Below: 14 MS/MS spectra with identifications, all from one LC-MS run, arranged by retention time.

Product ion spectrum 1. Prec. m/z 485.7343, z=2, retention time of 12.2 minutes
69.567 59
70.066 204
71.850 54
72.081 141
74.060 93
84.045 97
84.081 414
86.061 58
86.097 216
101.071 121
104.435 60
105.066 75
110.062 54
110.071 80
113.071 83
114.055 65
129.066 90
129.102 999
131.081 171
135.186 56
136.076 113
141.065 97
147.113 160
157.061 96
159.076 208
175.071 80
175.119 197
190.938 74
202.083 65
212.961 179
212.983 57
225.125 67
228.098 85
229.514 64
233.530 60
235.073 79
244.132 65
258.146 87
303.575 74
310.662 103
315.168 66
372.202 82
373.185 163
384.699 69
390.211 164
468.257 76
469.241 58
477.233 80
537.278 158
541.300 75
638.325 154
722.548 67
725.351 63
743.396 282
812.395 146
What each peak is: 74.06 -> immonium T, 84.05 -> immonium Q-NH3, 101.07 -> immonium Q, 131.08 -> a2, 141.07 -> b2-H2O, 159.08 -> b2, 175.12 -> y1, 228.10 -> b3-H2O, 310.66 -> y5-H2O++, 372.20 -> y3-H2O, 373.19 -> y3-NH3, 390.21 -> y3, 537.28 -> y4, 638.33 -> y5, 725.35 -> y6, 812.40 -> y7
Match: GTSSTFSQR
Chance of being right: 99%
Precursor error: +2.5 ppm | Backbone bonds with an ion: 6 of 8 | Protein's organism: Bos taurus | Residues the ladder does not order: G1-T2, S7-Q8

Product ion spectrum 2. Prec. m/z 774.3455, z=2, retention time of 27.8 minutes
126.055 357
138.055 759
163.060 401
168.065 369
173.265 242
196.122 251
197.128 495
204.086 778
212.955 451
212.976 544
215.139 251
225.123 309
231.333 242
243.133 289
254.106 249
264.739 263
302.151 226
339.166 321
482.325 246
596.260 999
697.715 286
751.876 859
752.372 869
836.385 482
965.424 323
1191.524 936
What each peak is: 215.14 -> a2, 225.12 -> b2-H2O, 243.13 -> b2, 339.17 -> b3-H2O, 596.26 -> y10++, 836.39 -> y7, 965.42 -> y8, 1191.52 -> y10
Match: ELNPEEGQM(ox)VEEK
Chance of being right: 90%
Precursor error: -3.7 ppm | Backbone bonds with an ion: 4 of 12 | Protein's organism: Bos taurus | Residues the ladder does not order: E1-L2, P4-E5, G7-K13

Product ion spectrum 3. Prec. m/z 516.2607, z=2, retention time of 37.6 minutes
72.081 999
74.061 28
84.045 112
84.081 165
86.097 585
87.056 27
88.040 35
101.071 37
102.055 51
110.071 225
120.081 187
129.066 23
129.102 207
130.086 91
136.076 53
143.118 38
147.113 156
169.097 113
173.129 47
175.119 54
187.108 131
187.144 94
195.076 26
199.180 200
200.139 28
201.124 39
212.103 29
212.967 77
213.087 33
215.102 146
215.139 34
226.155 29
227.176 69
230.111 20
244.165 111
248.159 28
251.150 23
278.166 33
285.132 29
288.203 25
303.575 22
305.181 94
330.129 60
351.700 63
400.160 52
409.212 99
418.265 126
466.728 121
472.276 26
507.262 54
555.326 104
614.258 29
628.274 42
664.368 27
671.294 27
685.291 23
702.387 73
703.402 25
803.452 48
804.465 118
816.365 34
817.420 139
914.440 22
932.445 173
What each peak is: 74.06 -> a1, 84.08 -> immonium K-NH3, 86.10 -> immonium L/I, 88.04 -> immonium D, 110.07 -> immonium H, 129.10 -> y1-H2O, 130.09 -> y1-NH3, 136.08 -> immonium Y, 147.11 -> y1, 201.12 -> y4-NH3++, 248.16 -> y2, 305.18 -> y3, 418.27 -> y4, 614.26 -> b5
Match: TPDHYLGTK
Chance of being right: 95%
Precursor error: -1.5 ppm | Backbone bonds with an ion: 4 of 8 | Protein's organism: Bos taurus | Residues the ladder does not order: T1-Y5

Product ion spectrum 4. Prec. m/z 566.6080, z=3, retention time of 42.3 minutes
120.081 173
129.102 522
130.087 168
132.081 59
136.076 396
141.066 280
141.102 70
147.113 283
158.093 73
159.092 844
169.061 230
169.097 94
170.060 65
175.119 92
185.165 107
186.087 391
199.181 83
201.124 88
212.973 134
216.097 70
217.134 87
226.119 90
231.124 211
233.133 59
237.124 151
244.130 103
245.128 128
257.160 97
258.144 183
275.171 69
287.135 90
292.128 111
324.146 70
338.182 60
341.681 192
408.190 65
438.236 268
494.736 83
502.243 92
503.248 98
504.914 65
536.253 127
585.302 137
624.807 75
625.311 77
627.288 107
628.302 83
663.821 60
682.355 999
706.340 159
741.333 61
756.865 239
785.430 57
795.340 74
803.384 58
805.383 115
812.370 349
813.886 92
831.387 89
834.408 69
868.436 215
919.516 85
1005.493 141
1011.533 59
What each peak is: 120.08 -> immonium F, 129.10 -> y1-H2O, 130.09 -> y1-NH3, 136.08 -> immonium Y, 147.11 -> y1, 158.09 -> a2, 159.09 -> immonium W, 169.06 -> b2-NH3, 186.09 -> b2, 216.10 -> int(NT), 217.13 -> int(PF-CO), 244.13 -> int(DK), 245.13 -> int(PF), 257.16 -> y2-H2O, 258.14 -> y2-NH3, 275.17 -> y2, 287.14 -> b3, 292.13 -> int(YQ), 324.15 -> int(HW), 341.68 -> y5++, 408.19 -> int(PFY), 438.24 -> y3, 494.74 -> y7-NH3++, 503.25 -> y7++, 504.91 -> y11+++, 536.25 -> int(PFYQ), 585.30 -> y4, 624.81 -> y9++, 625.31 -> y9++ iso1, 682.36 -> y5, 706.34 -> y10++, 756.87 -> y11++, 812.37 -> b7-H2O, 813.89 -> y12++, 868.44 -> y6, 1005.49 -> y7
Match: ANTYDKHWPFYQK
Chance of being right: 99%
Precursor error: +1.4 ppm | Backbone bonds with an ion: 11 of 12 | Residues the ladder does not order: D5-K6

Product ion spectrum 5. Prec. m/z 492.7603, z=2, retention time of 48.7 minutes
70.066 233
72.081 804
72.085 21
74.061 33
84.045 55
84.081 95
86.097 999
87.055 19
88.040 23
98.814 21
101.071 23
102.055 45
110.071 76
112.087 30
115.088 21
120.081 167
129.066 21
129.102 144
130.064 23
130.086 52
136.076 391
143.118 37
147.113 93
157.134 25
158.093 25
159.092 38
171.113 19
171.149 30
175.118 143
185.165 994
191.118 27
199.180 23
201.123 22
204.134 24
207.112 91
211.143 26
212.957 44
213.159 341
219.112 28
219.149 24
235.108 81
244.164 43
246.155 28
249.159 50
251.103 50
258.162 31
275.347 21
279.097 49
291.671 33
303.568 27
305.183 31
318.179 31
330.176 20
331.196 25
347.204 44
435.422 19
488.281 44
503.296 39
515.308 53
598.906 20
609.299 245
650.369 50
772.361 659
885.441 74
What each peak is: 72.08 -> immonium V, 74.06 -> immonium T, 86.10 -> immonium L/I, 88.04 -> immonium D, 112.09 -> immonium R-NH3, 120.08 -> immonium F, 136.08 -> immonium Y, 158.09 -> y1-NH3, 175.12 -> y1, 185.17 -> a2, 213.16 -> b2, 246.16 -> y2, 251.10 -> int(YD-CO), 279.10 -> int(YD), 330.18 -> y3-NH3, 347.20 -> y3, 609.30 -> y5, 772.36 -> y6, 885.44 -> y7
Match: VLYDFTAR
Chance of being right: 99%
Precursor error: -1.6 ppm | Backbone bonds with an ion: 6 of 7 | Protein's organism: Bos taurus | Residues the ladder does not order: D4-F5

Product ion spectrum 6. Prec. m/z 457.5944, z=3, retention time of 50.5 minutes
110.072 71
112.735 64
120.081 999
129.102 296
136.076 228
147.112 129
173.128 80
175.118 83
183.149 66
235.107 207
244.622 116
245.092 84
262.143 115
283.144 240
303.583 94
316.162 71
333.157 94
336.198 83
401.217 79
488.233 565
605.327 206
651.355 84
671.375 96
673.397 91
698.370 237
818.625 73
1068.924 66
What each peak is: 120.08 -> immonium F, 129.10 -> y1-H2O, 147.11 -> y1, 244.62 -> y4++, 245.09 -> b2-NH3, 262.14 -> y2, 333.16 -> b3, 488.23 -> y4, 673.40 -> b6, 698.37 -> y6
Match: FNALKVPIPEDK
Chance of being right: 90%
Precursor error: +0.6 ppm | Backbone bonds with an ion: 5 of 11 | Residues the ladder does not order: F1-A3, L4-V6, P7-I8, P9-E10

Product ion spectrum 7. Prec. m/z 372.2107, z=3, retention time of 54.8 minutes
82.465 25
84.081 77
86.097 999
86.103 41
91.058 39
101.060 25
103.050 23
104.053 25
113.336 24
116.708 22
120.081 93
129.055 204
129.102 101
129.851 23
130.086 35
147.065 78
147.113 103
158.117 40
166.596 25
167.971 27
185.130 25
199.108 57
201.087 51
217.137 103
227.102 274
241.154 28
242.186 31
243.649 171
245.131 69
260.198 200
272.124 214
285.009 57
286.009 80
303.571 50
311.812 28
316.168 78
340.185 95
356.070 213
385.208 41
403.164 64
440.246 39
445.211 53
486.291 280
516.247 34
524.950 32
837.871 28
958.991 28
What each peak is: 84.08 -> immonium K-NH3, 86.10 -> immonium L/I, 104.05 -> immonium M, 129.10 -> y1-H2O, 130.09 -> y1-NH3, 147.11 -> y1, 199.11 -> int(PE-CO), 201.09 -> int(AE), 217.14 -> a2, 227.10 -> int(PE), 242.19 -> y2-H2O, 243.65 -> y4++, 245.13 -> b2, 260.20 -> y2, 272.12 -> int(AEA), 316.17 -> b3, 340.19 -> int(IPE), 385.21 -> int(IAEA), 445.21 -> b4, 486.29 -> y4, 516.25 -> b5
Match: MIAEAIPELK
Chance of being right: 99%
Precursor error: -0.1 ppm | Backbone bonds with an ion: 7 of 9 | Protein's organism: Bos taurus | Residues the ladder does not order: M1-I2, P7-E8

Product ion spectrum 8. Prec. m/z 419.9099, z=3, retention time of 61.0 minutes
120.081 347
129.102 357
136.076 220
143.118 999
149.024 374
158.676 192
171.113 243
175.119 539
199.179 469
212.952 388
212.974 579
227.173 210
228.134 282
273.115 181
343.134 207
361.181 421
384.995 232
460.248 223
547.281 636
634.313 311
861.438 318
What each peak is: 143.12 -> a2, 171.11 -> b2, 175.12 -> y1, 199.18 -> int(II-CO), 227.17 -> int(II), 228.13 -> int(IN), 273.12 -> y2-NH3, 361.18 -> y3, 460.25 -> y4, 547.28 -> y5, 634.31 -> y6, 861.44 -> y8
Match: GIIINISSVADR
Chance of being right: 99%
Precursor error: -0.8 ppm | Backbone bonds with an ion: 7 of 11 | Residues the ladder does not order: G1-I2, N5-I6, A10-D11

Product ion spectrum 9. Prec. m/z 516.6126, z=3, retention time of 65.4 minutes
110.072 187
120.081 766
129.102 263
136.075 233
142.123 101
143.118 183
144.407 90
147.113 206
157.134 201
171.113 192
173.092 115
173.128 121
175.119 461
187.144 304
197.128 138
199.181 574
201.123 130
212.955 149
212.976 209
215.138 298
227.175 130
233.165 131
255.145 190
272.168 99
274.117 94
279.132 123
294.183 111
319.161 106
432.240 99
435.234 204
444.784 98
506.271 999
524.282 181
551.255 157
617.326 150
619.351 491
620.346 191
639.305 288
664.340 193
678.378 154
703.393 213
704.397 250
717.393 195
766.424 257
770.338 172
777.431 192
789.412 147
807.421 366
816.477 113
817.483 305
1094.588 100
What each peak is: 120.08 -> immonium F, 136.08 -> immonium Y, 143.12 -> a2, 171.11 -> b2, 175.12 -> y1, 255.15 -> y2-NH3, 272.17 -> y2, 435.23 -> y3, 506.27 -> y4, 619.35 -> y5, 766.42 -> y6
Match: VAESGPGLAFIAYPR
Chance of being right: 99%
Precursor error: +1.0 ppm | Backbone bonds with an ion: 7 of 14 | Residues the ladder does not order: V1-A2, E3-A9
Another precursor seems to contribute: NHEGLLLMDTTFR (3+, m/z 516.26): 524.28 -> y4, 551.26 -> b5, 639.31 -> y5, 664.34 -> b6

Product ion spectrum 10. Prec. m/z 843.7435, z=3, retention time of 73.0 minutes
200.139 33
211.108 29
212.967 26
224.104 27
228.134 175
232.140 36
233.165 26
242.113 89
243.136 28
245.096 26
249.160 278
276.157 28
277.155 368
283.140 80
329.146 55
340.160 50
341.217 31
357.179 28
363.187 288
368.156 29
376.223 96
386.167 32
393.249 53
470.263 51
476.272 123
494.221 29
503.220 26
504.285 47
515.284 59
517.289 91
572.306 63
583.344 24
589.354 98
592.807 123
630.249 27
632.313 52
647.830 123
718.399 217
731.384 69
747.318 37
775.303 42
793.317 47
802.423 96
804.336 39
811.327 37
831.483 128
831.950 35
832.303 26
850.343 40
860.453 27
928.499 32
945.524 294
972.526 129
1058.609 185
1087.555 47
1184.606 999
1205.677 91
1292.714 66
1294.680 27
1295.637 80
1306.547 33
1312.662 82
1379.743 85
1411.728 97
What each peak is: 242.11 -> b3-H2O, 276.16 -> y2, 283.14 -> int(PGQ), 329.15 -> b4-H2O, 340.16 -> int(GPGQ), 341.22 -> int(LNI), 357.18 -> int(NIE), 363.19 -> y3, 386.17 -> b5-H2O, 470.26 -> int(LNIE), 476.27 -> y4, 589.35 -> y5, 630.25 -> b7-H2O, 718.40 -> y6, 793.32 -> b8-H2O, 811.33 -> b8, 831.48 -> y7, 850.34 -> b9-H2O, 928.50 -> y8-NH3, 945.52 -> y8, 1058.61 -> y9, 1205.68 -> y10, 1292.71 -> y11, 1306.55 -> b14-H2O, 1379.74 -> y12
Match: GTTSGPM(ox)YGPGQSSFLNIELISEK
Chance of being right: 99%
Precursor error: -0.7 ppm | Backbone bonds with an ion: 12 of 23 | Protein's organism: Bos taurus | Residues the ladder does not order: G1-Y8, G9-Q12, E23-K24
Another precursor seems to contribute: YIVQPDGLAVDWVGR (2+, m/z 844.44): 232.14 -> y2, 277.16 -> b2, 376.22 -> b3, 504.29 -> b4, 517.29 -> y4, 632.31 -> y5, 731.38 -> y6, 802.42 -> y7, 972.53 -> y9, 1087.56 -> y10, 1184.61 -> y11, 1312.66 -> y12, 1411.73 -> y13

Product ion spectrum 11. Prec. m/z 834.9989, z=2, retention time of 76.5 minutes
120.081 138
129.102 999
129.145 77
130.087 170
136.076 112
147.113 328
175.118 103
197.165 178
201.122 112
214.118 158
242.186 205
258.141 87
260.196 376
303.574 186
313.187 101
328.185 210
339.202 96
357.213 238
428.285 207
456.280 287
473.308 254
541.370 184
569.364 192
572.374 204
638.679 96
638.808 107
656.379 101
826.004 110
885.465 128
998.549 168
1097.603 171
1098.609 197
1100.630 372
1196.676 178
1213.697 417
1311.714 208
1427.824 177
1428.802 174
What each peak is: 129.10 -> y1-H2O, 130.09 -> y1-NH3, 147.11 -> y1, 201.12 -> int(LS), 214.12 -> int(VN), 242.19 -> b2, 260.20 -> y2, 313.19 -> int(VVN), 328.19 -> int(LDV), 339.20 -> b3-H2O, 357.21 -> b3, 428.29 -> a4, 456.28 -> b4, 473.31 -> y4, 541.37 -> a5, 569.36 -> b5, 572.37 -> y5, 885.47 -> b8, 998.55 -> b9, 1100.63 -> y10, 1196.68 -> b11
Match: KLDVLSNDLVVNVLK
Chance of being right: 99%
Precursor error: +0.6 ppm | Backbone bonds with an ion: 10 of 14 | Residues the ladder does not order: K1-L2, S6-D8, N12-V13

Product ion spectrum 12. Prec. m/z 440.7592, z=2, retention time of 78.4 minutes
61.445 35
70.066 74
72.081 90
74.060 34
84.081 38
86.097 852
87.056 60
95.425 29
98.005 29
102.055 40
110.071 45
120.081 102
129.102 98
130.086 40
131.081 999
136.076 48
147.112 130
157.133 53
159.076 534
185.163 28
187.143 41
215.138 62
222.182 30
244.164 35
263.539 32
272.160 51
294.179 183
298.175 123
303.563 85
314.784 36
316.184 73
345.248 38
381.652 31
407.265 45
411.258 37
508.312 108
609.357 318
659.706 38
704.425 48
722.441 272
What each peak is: 74.06 -> immonium T, 84.08 -> immonium K-NH3, 86.10 -> immonium L/I, 120.08 -> immonium F, 129.10 -> y1-H2O, 130.09 -> y1-NH3, 131.08 -> a2, 147.11 -> y1, 159.08 -> b2, 187.14 -> int(LT-CO), 215.14 -> int(LT), 244.16 -> a3, 272.16 -> b3, 294.18 -> y2, 298.18 -> int(LTT-H2O), 316.18 -> int(LTT), 407.27 -> y3, 508.31 -> y4, 609.36 -> y5, 722.44 -> y6
Match: SALTTLFK
Chance of being right: 99%
Precursor error: -3.1 ppm | Backbone bonds with an ion: 6 of 7 | Protein's organism: Bos taurus | Residues the ladder does not order: S1-A2

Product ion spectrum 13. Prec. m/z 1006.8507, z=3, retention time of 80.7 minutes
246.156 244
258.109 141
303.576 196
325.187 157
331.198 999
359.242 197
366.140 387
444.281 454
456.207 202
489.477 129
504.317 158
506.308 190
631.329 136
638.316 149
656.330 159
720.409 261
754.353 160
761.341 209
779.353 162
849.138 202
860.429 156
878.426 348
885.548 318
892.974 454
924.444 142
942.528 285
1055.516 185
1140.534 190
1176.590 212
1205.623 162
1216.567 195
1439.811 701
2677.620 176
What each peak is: 258.11 -> int(EQ), 331.20 -> y3, 444.28 -> y4, 456.21 -> int(PTEQ), 656.33 -> int(PTEQVT), 720.41 -> y13++, 761.34 -> b7-H2O, 779.35 -> b7, 878.43 -> b8, 885.55 -> y8, 1439.81 -> y13
Match: TVYSEQAVFDIYYPTEQVTIQVLPSK
Chance of being right: 90%
Precursor error: +1.0 ppm | Backbone bonds with an ion: 6 of 25 | Protein's organism: Bos taurus | Residues the ladder does not order: T1-A7, F9-Y13, P14-V18, T19-V22, P24-K26

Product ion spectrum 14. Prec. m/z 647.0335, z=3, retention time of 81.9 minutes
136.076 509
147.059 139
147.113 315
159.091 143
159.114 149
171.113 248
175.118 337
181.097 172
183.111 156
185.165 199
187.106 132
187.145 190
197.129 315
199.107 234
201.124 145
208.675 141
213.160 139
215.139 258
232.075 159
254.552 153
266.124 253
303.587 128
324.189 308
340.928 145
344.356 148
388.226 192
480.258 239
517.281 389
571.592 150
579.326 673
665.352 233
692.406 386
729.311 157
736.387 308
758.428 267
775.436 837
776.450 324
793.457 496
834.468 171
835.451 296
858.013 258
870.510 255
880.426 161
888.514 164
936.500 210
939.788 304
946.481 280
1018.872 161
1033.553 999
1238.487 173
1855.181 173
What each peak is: 147.11 -> y1, 171.11 -> int(VA), 181.10 -> int(PT-H2O), 183.11 -> int(TV-H2O), 185.17 -> int(LV-CO), 187.15 -> int(TL-CO), 197.13 -> int(TL-H2O), 199.11 -> int(PT), 201.12 -> int(TV), 213.16 -> int(LV), 215.14 -> int(TL), 266.12 -> b2, 388.23 -> b7-H2O++, 480.26 -> b4, 517.28 -> y9++, 579.33 -> b5, 665.35 -> y5, 692.41 -> b6, 736.39 -> y6, 775.44 -> b7-H2O, 793.46 -> b7, 835.45 -> y7, 936.50 -> y8, 1033.55 -> y9
Match: HQTLVLTLPTVAFLEEK
Chance of being right: 99%
Precursor error: -2.0 ppm | Backbone bonds with an ion: 11 of 16 | Protein's organism: Bos taurus | Residues the ladder does not order: H1-Q2, T3-L4, F13-E16

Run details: Organism of origin: Bos taurus. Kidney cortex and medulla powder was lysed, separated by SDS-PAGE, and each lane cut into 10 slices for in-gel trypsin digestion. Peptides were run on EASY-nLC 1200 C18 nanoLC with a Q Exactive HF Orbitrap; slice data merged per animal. Conditions of this sample: strain: German Holstein; material: kidney cortex and medulla; medium: total mixed ration, 15% crude protein. Proteolysis was carried out with trypsin. Instrument = Q Exactive HF.